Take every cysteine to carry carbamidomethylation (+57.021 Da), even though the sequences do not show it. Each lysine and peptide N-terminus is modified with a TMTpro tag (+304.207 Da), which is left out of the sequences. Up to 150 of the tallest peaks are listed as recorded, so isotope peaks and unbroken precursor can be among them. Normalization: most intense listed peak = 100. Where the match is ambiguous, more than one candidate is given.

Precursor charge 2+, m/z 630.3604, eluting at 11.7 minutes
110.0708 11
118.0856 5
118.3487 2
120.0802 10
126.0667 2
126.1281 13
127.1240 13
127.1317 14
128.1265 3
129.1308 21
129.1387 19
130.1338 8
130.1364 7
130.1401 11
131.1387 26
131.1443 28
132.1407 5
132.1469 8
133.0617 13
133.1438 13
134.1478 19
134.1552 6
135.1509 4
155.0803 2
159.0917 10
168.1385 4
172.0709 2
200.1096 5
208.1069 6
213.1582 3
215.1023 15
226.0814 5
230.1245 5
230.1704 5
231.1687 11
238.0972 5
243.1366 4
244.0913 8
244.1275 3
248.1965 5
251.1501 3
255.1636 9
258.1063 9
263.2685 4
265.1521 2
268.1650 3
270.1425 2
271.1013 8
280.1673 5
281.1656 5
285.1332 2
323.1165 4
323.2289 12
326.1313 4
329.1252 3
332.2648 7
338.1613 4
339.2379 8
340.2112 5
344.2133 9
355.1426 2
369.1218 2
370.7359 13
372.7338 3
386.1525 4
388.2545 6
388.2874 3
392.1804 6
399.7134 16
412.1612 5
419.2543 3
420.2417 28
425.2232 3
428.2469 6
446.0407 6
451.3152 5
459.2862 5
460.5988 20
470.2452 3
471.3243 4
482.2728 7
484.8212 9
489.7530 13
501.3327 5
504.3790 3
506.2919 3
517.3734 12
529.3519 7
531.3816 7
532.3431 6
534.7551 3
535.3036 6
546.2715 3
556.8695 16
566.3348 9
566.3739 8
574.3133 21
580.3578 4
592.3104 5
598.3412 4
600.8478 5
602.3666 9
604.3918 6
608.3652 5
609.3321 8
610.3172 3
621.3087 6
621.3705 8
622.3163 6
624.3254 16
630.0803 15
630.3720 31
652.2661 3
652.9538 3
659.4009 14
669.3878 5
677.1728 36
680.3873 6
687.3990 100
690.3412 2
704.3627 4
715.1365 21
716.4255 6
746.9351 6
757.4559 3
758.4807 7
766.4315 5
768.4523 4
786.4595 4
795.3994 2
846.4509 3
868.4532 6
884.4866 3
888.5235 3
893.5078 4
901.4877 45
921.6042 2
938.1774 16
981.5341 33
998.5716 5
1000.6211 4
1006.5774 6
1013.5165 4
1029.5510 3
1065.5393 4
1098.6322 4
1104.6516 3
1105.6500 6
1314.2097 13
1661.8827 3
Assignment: DPGLVDQLV - 0.99
Mods: only the fixed ones | Formula: C50[13C]7H95N11[15N]2O18 | Precursor mass error: -2.5 ppm | Bond coverage: 7 of 8 | Taxon: Homo sapiens
Identified fragments:
y1+ +V: 118.0856
y2+ +L: 231.1687
b1+ +D: 420.2417
b3+ +PG: 574.3133
b4+ +L: 687.3990
b5+ +V: 786.4595
b6+ +D: 901.4877
b7+ +Q: 1029.5510
y2-H2O+: 213.1582
b4-H2O+: 669.3878
b5-H2O+: 768.4523
a4+: 659.4009
int PGL: 268.1650
int PGLVDQ: 610.3172
reporter: 126.1281
reporter: 127.1240
reporter: 127.1317
reporter: 128.1265
reporter: 129.1308
reporter: 129.1387
reporter: 130.1338
reporter: 130.1364
reporter: 130.1401
reporter: 131.1387
reporter: 131.1443
reporter: 132.1407
reporter: 132.1469
reporter: 133.1438
reporter: 134.1478
reporter: 134.1552
reporter: 135.1509

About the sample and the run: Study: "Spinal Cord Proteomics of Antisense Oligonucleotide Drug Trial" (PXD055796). This sample is of Homo sapiens origin. Sample conditions: run type: fraction series; material: spinal cord tissue; extract: high-pH reversed-phase peptide fraction; fraction: 54. The peptides come from proteins digested with trypsin. The peptide ions were fragmented by HCD; the mass spectrometer was Orbitrap Astral.